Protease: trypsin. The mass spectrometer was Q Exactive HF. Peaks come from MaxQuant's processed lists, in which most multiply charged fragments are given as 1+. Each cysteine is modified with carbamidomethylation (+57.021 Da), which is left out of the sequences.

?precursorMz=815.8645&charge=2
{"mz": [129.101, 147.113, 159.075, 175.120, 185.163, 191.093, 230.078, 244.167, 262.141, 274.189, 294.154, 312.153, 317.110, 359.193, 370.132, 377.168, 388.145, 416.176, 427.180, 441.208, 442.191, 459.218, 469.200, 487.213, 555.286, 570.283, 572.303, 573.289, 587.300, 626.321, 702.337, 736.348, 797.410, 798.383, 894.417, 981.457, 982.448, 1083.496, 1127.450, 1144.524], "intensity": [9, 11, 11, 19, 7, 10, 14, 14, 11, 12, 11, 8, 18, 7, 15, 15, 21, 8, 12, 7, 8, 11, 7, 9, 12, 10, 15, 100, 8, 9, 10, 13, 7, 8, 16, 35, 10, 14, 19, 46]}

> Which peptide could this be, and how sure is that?
ASGGDVYSGTYPVN(deam)DK
Posterior probability: 0.98

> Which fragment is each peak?
573.289 y5; 1144.524 y10; 981.457 y9; 388.145 b5; 317.110 internal SGGD; 894.417 y8; 377.168 y3; 370.132 b5-H2O; 230.078 internal GGD; 736.348 y6; 427.180 internal PVN(deam)D; 555.286 y5-H2O; 262.141 y2; 459.218 a6; 159.075 b2; 147.113 y1; 129.101 y1-H2O; 487.213 b6; 469.200 b6-H2O

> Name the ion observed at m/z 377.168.
The ion observed at m/z 377.168 is y3. It represents the last 3 residues (NDK), charge 1+.